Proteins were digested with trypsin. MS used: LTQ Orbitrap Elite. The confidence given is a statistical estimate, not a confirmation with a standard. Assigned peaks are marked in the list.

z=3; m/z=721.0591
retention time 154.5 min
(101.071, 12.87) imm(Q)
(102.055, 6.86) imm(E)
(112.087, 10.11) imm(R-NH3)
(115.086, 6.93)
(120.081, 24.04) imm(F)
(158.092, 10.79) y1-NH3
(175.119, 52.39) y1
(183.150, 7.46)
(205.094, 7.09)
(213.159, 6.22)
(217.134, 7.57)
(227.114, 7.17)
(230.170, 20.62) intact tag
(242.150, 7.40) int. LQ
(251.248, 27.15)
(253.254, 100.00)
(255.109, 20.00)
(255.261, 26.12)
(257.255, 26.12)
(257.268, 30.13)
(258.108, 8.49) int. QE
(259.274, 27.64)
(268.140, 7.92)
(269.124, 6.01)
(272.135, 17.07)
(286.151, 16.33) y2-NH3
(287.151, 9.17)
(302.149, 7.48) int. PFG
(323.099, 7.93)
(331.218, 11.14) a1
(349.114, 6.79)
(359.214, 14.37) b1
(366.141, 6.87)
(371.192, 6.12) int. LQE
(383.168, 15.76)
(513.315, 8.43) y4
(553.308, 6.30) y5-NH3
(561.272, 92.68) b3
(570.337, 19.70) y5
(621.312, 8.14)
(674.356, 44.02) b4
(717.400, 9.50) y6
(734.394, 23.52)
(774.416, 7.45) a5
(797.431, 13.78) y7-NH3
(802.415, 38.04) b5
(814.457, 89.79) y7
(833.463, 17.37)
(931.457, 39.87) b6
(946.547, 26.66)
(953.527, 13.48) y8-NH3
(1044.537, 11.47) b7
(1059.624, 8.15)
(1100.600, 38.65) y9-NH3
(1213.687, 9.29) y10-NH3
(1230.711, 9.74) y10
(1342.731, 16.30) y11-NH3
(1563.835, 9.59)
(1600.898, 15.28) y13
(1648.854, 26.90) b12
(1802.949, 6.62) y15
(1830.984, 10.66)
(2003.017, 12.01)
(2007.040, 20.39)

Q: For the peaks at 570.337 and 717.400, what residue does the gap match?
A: Gap 147.063: phenylalanine (F), residue mass 147.068.

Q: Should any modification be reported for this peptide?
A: Yes, list a TMT 6/10/11-plex tag on the N-terminus.

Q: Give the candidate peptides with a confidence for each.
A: [TMT6plex]-ESDLQELFRPFGPIQR, 0.99

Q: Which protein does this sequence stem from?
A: Eukaryotic translation initiation factor 3 subunit G (MGAL_10B086930, A0A8B6FYC3), residues 381 to 396.

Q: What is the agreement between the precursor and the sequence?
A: Calc. m/z 721.0583, error +1.1 ppm.

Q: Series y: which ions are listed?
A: y1, y4, y5, y6, y7, y10, y13 and y15.

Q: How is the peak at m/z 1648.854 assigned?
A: The peak at m/z 1648.854 belongs to b12, i.e. the first 12 residues (ESDLQELFRPFG), charge 1+.